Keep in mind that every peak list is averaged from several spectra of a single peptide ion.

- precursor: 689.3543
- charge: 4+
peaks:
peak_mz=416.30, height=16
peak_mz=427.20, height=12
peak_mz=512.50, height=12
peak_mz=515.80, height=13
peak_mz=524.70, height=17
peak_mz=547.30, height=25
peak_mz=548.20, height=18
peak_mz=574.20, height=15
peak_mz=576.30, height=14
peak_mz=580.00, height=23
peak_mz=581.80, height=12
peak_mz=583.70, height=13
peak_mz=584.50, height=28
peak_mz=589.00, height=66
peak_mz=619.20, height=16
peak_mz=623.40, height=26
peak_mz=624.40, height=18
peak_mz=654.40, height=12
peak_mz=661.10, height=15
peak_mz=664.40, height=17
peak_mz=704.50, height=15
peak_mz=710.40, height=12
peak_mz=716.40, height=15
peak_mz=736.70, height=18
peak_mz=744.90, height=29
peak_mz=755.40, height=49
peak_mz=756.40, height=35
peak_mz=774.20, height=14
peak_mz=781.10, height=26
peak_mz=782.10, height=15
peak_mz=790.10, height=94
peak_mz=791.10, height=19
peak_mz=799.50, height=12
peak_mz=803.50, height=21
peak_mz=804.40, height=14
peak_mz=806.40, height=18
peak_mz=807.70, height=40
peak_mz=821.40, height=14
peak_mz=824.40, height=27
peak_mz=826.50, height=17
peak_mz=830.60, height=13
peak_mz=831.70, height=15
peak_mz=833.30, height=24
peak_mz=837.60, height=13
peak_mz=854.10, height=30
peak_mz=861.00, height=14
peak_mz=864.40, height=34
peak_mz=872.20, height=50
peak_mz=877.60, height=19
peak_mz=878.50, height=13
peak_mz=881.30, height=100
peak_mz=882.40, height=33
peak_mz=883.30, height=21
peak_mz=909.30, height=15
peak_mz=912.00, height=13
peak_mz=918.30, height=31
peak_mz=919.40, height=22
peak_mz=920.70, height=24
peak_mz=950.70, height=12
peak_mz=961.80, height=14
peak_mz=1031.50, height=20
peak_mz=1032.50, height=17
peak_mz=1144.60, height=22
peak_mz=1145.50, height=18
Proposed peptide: M[Oxidation]TKPIVFSGAQPSGELTIGNYMGALR (fairly confident)
Elemental formula: C121H196N32O37S2 | Bond coverage: 10 of 25 | From protein: Tryptophan--tRNA ligase (trpS, P00954) | Protein positions: 1-26 | Taxon: Escherichia coli | Residues the ladder does not order: M1-F7, G9-A10, P12-E15, T17-G19, G23-R26
Assignments:
416.30 y4
547.30 y5
589.00 b11^2+
710.40 y6
774.20 b15^2+
790.10 y15^2+
806.40 y7-18
824.40 y7
830.60 b16^2+
854.10 y16^2+
872.20 b17-18^2+
881.30 y8 or b17^2+
918.30 y18^2+
961.80 y19^2+
1031.50 b10-17

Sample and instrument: Source species: Escherichia coli. The method of fragmentation was CID. Expect fragment mass errors of up to 0.5 m/z.